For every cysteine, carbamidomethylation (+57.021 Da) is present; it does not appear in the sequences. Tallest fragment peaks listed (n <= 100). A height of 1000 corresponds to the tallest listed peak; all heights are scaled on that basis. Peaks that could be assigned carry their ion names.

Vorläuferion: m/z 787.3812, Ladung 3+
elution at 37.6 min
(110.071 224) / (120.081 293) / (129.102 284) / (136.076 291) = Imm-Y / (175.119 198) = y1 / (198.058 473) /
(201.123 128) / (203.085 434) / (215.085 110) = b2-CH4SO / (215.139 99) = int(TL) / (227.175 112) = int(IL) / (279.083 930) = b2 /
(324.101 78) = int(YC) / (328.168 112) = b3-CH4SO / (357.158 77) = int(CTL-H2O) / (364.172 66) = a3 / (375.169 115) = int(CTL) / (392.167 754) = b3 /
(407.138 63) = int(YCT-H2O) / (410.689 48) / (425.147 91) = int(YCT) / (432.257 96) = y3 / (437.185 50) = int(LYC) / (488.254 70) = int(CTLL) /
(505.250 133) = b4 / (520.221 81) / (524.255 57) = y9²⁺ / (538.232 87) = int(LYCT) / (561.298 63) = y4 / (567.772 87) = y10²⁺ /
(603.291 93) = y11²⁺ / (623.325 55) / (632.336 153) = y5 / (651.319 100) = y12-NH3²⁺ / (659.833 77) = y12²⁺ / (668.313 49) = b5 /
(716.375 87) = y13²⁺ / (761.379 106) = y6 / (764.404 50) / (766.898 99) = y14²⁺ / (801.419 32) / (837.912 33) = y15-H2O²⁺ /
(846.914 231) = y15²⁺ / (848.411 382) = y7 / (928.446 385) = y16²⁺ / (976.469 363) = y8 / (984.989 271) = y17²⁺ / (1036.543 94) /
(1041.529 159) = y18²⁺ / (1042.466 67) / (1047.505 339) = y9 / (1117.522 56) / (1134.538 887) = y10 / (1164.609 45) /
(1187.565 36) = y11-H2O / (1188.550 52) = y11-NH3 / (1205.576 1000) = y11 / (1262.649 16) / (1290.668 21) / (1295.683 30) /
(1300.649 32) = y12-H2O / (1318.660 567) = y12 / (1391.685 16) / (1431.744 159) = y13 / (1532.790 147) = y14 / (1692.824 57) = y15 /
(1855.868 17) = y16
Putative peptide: M(+15.99)MILYCTLLASAQSEAEKER - 55%; or MM(+15.99)ILYCTLLASAQSEAEKER - 40%
The doubt is over which residue is modified.
Neutral mass: 2359.122 Da

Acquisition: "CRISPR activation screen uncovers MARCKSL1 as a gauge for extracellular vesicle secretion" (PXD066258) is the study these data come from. The sample was sourced from Homo sapiens. For digestion, trypsin was used. Fragmentation technique: HCD.